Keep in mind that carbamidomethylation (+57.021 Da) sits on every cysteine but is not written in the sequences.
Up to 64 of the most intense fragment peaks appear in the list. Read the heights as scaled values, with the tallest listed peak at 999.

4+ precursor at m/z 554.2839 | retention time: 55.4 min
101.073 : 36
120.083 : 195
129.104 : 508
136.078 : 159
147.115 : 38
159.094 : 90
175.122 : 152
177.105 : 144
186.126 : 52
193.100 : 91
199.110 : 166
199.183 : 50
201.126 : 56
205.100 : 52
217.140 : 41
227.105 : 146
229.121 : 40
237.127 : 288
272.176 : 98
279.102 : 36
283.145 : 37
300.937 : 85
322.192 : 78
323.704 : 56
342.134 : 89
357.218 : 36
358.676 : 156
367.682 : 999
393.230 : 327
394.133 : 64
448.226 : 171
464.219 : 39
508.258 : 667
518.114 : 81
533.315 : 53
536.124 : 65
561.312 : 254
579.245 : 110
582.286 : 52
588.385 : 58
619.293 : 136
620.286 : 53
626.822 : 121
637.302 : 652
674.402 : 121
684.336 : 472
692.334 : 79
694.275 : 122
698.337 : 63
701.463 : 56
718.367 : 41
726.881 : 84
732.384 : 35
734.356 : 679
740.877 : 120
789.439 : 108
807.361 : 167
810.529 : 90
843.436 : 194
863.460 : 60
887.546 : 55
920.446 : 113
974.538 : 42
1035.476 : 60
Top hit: GFKDILDGKYDDLPEDAFR
Assignment confidence: firm, 99%
Mods: none | Formula: C100H148N24O33 | Monoisotopic mass: 2213.0641 Da | Precursor error: +19.1 ppm | Matched intensity: 67% | From protein: ATP synthase subunit beta (atpD, A0AAW9JY46) | Residues: 440-458 | Precursor neutral mass: 2213.106 Da
Explained peaks:
120.083	immonium F
136.078	immonium Y
175.122	y1
177.105	a2
186.126	GK internal
199.110	PE-CO internal
201.126	DI-CO internal
205.100	b2
227.105	PE internal
229.121	DI internal
279.102	YD internal
322.192	y2
342.134	PED internal
357.218	KDI internal
358.676	y6-H2O 2+
367.682	y6 2+
393.230	y3
394.133	YDD internal
448.226	b4
464.219	DGKY internal
508.258	y4
533.315	a5
561.312	b5
619.293	y5-H2O
626.822	b11 2+
637.302	y5
674.402	b6
684.336	b12 2+
734.356	y6
740.877	b13 2+
974.538	b9

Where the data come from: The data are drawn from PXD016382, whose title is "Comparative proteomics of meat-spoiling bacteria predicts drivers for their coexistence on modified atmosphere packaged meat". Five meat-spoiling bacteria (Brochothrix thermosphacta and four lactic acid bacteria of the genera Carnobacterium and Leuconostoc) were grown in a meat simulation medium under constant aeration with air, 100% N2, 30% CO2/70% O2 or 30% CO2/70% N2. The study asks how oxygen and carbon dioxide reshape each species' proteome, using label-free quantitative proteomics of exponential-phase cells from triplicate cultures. Sample details: material: bacterial cells; medium: meat simulation medium; time: exponential growth phase. The protease used was trypsin. The instrument was Q Exactive HF-X, and the fragmentation method was HCD.